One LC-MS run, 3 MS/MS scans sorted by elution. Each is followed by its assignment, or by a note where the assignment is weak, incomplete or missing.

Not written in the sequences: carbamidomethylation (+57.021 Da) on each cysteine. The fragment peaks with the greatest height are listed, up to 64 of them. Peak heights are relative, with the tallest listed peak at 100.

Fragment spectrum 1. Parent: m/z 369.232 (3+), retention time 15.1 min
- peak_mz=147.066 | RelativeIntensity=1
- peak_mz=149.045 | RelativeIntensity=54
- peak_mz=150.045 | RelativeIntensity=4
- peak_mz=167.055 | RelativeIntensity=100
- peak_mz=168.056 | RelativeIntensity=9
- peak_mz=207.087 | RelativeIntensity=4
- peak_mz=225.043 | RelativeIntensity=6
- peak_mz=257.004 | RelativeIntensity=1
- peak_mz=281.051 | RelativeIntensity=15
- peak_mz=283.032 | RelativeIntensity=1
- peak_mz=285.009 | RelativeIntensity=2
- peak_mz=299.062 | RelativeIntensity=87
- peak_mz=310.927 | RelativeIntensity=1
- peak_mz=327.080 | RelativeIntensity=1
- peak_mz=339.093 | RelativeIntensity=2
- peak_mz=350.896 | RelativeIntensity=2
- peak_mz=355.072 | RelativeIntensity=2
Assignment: none found

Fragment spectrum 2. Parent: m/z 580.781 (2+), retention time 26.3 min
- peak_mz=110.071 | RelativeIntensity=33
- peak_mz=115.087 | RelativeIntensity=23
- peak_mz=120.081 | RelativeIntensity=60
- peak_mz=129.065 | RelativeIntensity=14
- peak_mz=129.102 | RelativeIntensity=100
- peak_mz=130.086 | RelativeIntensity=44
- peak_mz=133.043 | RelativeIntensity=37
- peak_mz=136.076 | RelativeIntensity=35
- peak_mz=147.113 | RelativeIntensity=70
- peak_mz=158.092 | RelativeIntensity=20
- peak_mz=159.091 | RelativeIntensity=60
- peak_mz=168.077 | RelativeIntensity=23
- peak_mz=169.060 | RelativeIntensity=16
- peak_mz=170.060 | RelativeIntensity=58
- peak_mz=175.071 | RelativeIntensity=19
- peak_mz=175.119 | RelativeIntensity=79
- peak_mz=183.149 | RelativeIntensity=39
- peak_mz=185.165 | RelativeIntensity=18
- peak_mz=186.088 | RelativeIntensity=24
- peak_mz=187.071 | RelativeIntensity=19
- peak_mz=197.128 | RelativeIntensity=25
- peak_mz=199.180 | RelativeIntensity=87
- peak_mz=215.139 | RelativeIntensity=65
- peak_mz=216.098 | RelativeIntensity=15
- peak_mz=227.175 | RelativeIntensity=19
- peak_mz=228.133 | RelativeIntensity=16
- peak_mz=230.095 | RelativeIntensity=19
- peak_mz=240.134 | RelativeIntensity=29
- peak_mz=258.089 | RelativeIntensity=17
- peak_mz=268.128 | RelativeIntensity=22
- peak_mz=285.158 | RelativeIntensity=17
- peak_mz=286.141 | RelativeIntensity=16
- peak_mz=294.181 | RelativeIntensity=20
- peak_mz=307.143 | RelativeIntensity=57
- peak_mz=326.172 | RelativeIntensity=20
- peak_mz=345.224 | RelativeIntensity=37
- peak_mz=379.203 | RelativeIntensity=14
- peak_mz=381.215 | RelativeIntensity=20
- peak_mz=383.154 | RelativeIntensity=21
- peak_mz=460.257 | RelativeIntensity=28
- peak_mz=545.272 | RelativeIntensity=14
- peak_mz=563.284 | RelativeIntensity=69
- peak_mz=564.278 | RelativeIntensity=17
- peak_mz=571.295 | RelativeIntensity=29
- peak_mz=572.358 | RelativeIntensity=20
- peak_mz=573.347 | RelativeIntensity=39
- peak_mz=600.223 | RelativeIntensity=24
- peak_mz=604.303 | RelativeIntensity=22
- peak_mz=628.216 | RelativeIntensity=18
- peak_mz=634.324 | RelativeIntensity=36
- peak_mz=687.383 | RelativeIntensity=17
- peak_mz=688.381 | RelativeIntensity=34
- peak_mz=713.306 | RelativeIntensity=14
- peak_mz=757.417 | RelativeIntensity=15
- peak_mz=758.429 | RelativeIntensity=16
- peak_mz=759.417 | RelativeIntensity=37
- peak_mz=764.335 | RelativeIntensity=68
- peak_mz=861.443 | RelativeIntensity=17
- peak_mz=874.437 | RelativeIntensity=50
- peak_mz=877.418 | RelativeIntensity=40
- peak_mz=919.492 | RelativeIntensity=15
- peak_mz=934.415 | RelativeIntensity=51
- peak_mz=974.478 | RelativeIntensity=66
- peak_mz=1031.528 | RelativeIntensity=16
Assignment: no reliable match

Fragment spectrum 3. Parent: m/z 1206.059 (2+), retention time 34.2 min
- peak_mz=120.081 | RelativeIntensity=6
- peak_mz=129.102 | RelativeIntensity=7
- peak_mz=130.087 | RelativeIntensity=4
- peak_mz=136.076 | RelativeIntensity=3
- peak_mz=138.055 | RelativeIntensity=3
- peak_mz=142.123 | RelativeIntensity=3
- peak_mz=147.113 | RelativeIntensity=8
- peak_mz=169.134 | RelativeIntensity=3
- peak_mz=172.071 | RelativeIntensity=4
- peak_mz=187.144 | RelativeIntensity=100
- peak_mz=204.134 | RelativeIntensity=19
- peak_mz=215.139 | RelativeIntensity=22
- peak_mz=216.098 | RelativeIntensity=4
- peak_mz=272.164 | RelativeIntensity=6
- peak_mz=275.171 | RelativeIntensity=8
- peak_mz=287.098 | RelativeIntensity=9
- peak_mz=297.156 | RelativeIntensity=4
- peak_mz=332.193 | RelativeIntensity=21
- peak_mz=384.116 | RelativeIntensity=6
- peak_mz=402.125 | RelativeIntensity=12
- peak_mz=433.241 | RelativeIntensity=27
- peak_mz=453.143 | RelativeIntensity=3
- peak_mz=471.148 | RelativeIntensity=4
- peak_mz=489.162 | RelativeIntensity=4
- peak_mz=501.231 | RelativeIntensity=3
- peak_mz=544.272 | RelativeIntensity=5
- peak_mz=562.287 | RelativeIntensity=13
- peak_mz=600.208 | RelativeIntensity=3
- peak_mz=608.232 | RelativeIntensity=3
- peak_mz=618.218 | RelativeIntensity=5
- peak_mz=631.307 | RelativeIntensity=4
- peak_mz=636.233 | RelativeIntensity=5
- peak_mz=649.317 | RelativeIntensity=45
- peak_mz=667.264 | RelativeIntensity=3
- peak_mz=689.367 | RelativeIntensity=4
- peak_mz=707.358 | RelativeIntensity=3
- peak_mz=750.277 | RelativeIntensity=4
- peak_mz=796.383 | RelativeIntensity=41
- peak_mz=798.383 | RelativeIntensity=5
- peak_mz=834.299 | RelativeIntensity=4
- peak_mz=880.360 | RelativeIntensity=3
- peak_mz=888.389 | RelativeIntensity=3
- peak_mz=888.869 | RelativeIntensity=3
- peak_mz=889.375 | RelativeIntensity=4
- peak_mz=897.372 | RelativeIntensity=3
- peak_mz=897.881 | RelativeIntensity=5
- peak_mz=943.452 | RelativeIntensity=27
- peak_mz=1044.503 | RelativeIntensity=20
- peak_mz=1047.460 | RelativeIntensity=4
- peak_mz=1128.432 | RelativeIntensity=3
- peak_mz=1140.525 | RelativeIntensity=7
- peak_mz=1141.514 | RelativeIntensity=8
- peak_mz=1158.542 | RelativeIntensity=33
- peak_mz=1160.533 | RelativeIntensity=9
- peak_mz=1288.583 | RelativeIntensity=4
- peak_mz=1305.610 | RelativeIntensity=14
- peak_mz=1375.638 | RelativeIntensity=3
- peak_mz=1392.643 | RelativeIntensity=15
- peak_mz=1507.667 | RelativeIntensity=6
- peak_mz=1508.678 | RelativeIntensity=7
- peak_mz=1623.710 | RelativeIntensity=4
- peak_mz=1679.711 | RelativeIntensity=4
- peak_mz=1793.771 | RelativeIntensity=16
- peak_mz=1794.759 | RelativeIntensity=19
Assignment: not identified

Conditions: The sample is from Homo sapiens. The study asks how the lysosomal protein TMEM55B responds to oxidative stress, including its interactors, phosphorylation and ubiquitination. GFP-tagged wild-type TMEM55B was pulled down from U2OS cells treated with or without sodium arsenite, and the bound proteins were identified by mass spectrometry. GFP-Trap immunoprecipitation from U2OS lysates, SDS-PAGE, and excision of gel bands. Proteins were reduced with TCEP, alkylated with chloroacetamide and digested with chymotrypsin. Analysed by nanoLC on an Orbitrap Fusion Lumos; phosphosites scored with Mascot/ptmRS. MS instrument: Orbitrap Fusion Lumos | fragmentation: HCD.